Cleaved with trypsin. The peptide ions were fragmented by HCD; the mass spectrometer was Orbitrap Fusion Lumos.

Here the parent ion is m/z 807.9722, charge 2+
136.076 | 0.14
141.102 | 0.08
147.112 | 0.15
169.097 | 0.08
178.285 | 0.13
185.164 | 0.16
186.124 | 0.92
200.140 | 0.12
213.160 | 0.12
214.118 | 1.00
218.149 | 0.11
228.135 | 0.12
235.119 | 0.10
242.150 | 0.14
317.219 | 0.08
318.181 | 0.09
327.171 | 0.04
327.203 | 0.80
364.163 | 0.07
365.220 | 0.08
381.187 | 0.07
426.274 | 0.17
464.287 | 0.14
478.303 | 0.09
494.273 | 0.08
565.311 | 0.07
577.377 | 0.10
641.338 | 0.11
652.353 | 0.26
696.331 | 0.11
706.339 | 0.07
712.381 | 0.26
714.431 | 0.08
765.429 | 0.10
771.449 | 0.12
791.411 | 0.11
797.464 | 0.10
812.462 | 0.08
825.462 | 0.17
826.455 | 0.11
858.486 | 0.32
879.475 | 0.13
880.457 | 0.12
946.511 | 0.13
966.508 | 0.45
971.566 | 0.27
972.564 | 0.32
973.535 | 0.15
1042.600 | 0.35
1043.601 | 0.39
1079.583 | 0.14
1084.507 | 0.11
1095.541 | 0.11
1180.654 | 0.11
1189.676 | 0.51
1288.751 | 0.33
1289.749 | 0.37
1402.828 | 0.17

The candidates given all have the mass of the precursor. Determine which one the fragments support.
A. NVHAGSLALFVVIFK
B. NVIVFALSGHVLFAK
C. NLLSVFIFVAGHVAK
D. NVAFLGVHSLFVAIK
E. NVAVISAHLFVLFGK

Option B: NVIVFALSGHVLFAK.

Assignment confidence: confident, 99%
Identified fragments: b2 214.118, a2 186.124, b3 327.203, y11 1189.676, y10+i 1043.601, y12+i 1289.749, y10 1042.600, y12 1288.751, y8 858.486, y9+i 972.564, y9 971.566, b4 426.274, int. VI-CO 185.164, y1 147.112, y2-H2O 200.140, int. VI 213.160, y7 771.449, y2 218.149, y5 577.377, y4 478.303, int. VFA 318.181, y3 365.220, y6 714.431, int. SGHV 381.187
Probably mixed in: LQPHEFQGGTFTISNLGMFGIK (3+), giving b2 242.150, y3 317.219, y4 464.287, y6 652.353, y7 765.429, y8 879.475, y9 966.508